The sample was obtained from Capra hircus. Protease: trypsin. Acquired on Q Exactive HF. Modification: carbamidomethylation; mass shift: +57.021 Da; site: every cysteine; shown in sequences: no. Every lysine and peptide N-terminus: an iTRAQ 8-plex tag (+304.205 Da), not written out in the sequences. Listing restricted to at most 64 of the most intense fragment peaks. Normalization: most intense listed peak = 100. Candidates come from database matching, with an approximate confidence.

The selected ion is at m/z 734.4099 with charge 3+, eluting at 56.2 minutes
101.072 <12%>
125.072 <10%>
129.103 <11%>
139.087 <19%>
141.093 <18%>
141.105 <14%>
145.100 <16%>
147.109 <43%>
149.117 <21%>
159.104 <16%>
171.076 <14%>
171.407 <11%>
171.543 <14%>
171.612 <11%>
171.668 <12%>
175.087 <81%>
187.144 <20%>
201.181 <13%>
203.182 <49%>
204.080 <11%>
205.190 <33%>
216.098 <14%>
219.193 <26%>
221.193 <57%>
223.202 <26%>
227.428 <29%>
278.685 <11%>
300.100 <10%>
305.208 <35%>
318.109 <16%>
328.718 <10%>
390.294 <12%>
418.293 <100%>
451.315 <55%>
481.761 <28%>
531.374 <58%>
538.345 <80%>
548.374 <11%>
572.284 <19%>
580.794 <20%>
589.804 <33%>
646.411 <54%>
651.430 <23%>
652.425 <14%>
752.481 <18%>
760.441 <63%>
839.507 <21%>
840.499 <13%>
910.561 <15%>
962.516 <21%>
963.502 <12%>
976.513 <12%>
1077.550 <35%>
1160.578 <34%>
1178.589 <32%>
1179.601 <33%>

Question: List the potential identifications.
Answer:
- LLDNW[Oxidation]DTLASTLSK (0.90)

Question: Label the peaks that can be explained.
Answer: 305.208 is whole tag | 390.294 is a1 | 418.293 is b1 | 451.315 is y1 | 531.374 is b2 | 538.345 is y2 | 646.411 is b3 | 651.430 is y3 | 752.481 is y4 | 760.441 is b4 | 839.507 is y5 | 962.516 is b5 | 1077.550 is b6 | 1160.578 is b7-H2O | 1178.589 is b7 | 1179.601 is b7 13C

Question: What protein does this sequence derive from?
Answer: Apolipoprotein A-I (APOA1, P15497, Bos taurus), residues 69 to 82; the same sequence is also encoded elsewhere (other genes: 5).

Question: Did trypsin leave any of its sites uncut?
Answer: No missed sites.

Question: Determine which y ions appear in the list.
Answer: y1, y2, y3, y4 and y5.